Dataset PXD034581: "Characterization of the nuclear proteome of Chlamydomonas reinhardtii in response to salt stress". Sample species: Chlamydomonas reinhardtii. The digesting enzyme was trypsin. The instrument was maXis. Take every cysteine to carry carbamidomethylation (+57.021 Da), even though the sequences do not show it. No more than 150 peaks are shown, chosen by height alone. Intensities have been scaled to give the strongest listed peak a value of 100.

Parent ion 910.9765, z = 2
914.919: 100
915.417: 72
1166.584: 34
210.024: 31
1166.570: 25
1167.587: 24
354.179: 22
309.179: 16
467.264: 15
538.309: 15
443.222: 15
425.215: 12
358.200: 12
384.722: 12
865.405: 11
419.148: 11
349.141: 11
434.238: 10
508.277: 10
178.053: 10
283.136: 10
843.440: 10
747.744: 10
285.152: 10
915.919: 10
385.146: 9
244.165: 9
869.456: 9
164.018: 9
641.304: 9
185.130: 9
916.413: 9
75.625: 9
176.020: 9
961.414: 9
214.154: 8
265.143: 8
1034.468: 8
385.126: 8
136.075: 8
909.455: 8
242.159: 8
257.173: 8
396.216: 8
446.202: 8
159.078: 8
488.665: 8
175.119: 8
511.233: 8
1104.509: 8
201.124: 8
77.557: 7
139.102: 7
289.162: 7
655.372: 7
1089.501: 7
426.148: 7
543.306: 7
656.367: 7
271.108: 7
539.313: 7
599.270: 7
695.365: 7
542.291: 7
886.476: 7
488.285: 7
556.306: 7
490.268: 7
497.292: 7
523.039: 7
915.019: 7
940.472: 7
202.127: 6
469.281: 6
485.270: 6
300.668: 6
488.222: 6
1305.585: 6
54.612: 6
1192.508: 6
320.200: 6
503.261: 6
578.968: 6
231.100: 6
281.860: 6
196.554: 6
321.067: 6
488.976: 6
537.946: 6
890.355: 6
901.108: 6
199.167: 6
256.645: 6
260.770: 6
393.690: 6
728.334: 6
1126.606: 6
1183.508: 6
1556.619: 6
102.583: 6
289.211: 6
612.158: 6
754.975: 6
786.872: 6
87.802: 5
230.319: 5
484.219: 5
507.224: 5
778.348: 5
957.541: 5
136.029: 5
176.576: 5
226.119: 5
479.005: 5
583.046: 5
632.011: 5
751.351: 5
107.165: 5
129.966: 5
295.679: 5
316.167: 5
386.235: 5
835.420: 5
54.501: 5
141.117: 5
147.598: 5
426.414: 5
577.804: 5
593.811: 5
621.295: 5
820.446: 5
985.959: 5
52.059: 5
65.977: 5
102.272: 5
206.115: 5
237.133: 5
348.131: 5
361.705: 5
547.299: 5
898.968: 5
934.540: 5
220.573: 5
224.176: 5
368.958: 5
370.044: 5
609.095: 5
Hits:
#1 SAAAALAVPEAPLPGTDGGR (90%)
Monoisotopic mass: 1819.9428 Da
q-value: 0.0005
From protein: Uncharacterized protein (CHLRE_06g284300v5, A0A2K3DPZ9)
Organism: Chlamydomonas reinhardtii
Order not fixed by the main ion series: S1-A2, A3-L6, P9-E10, P12-D17
Fragment assignments:
| m/z | ion |
|---|---|
| 159.078 | b2 |
| 175.119 | y1 |
| 283.136 | b4-H2O |
| 289.162 | y3 |
| 354.179 | b5-H2O |
| 467.264 | b6-H2O |
| 485.270 | b6 |
| 556.306 | b7 |
| 641.304 | y7-H2O |
| 655.372 | b8 |
| 869.456 | y9 |
| 940.472 | y10 |
| 1166.584 | y12 |
| 1167.587 | y12 iso1 |